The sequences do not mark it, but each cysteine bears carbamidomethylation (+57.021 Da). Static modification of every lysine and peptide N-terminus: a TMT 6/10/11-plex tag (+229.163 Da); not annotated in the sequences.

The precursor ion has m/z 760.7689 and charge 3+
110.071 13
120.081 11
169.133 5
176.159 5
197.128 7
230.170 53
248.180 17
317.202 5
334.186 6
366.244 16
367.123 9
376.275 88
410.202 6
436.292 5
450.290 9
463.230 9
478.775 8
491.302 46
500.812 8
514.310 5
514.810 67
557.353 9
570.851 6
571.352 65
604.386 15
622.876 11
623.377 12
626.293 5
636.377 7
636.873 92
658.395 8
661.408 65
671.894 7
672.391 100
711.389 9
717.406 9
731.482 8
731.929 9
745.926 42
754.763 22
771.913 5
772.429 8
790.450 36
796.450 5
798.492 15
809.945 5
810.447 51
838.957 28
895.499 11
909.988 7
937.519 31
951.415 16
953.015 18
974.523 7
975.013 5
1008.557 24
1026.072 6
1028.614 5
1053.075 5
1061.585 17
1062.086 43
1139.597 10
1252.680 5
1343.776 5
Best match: SGKPAELMAFEGIDK
Match confidence: 0.99
Molecular formula: C94[13C]12H173N20[15N]3O29S; Precursor mass error: +2.0 ppm; Share of listed intensity explained: 73%; Bonds covered: 12 of 14; Neutral mass: 2279.285 Da; Stretches of unproven order: G2-K3, P4-A5
Peak assignments:
m/z 120.081: imm. F
m/z 230.170: tag ion
m/z 317.202: b1
m/z 366.244: b3++
m/z 376.275: y1
m/z 450.290: b5++
m/z 491.302: y2
m/z 514.810: b6++
m/z 571.352: b7++
m/z 604.386: y3
m/z 636.873: b8++
m/z 661.408: y4
m/z 672.391: b9++
m/z 731.482: b3
m/z 745.926: b10++
m/z 754.763: prec-H2O+++
m/z 790.450: y5
m/z 810.447: b11++
m/z 838.957: b12++
m/z 895.499: b13++
m/z 937.519: y6
m/z 953.015: b14++
m/z 1008.557: y7
m/z 1028.614: b6
m/z 1139.597: y8
m/z 1252.680: y9
m/z 1343.776: b9

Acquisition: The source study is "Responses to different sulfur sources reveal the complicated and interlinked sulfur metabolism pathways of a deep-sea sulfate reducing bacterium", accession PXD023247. In terms of species, the sample is from Oceanidesulfovibrio marinus. The sample: run type: fraction series; strain: CS1; material: cells. The protease used was trypsin. The spectra come from Q Exactive Plus, and fragmentation was by HCD.